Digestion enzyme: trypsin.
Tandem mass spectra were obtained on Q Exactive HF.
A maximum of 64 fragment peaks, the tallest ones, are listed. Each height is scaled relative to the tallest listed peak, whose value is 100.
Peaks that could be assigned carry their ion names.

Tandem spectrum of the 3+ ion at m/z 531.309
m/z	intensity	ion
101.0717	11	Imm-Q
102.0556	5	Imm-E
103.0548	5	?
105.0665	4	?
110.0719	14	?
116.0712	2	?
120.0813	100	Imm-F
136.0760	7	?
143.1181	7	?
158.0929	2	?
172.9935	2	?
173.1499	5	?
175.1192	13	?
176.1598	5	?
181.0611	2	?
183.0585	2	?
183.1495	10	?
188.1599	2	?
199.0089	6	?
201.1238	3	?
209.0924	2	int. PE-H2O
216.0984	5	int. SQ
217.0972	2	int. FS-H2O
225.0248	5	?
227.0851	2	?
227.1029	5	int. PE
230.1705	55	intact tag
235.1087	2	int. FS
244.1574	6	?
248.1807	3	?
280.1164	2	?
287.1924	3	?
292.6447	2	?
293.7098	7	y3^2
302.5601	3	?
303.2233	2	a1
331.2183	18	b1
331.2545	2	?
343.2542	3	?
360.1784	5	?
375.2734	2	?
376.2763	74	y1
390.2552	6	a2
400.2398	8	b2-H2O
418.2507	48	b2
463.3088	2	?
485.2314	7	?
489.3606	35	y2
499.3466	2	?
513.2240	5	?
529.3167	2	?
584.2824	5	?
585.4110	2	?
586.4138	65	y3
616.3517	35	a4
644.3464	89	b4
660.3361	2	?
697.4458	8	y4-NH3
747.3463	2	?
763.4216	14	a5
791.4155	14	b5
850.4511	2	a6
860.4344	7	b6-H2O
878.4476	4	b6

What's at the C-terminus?
Lysine [K].

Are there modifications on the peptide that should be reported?
Yes (a TMT 6/10/11-plex tag on the N-terminus and a TMT 6/10/11-plex tag on K10).

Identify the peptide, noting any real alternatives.
(+229.16)-TSPEFSQPLK(+229.16)
Match probability: 0.99
Alternative assignments: none

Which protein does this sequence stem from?
Thioredoxin-related transmembrane protein 1 (Tmx1, Q8VBT0), residues 222 to 231.